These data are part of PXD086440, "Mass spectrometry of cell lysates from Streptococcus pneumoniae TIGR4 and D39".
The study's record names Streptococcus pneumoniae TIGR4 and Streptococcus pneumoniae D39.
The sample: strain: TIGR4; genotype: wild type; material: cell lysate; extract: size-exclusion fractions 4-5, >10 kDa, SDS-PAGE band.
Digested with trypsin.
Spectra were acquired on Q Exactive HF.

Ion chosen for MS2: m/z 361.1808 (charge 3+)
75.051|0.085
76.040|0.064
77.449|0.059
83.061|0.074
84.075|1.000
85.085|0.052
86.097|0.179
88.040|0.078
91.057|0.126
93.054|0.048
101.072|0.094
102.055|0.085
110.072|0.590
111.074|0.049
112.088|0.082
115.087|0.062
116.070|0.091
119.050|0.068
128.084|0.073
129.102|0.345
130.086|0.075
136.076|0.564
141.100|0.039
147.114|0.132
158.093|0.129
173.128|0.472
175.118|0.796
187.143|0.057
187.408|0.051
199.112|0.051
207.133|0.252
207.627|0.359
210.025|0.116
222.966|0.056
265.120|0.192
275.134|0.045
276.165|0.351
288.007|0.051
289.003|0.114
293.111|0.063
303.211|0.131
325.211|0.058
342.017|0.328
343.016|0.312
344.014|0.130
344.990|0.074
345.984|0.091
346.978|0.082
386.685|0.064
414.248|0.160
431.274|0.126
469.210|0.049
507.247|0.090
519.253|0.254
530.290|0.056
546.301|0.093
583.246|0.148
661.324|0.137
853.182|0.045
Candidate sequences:
#1 KYEDDQKR (near certain)
Theoretical neutral mass: 1080.5200 Da
Bonds covered: 5 of 7
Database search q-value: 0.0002
Protein: Pneumococcal surface protein A (pspA, A0A0H2UMZ8)
Residues: 74-81
Organism: Streptococcus pneumoniae
Neutral mass: 1080.521 Da
Residues whose order the peaks leave open: K1-E3
Marked peaks: 175.118 y1, 136.076 Imm-Y, 207.627 y3-17^2, 414.248 y3-17, 661.324 y5, 303.211 y2, 158.093 y1-17, 431.274 y3, 101.072 Imm-Q, 546.301 y4, 102.055 Imm-E, 112.088 Imm-R-17, 88.040 Imm-D, 386.685 y6-18^2, 275.134 b2-17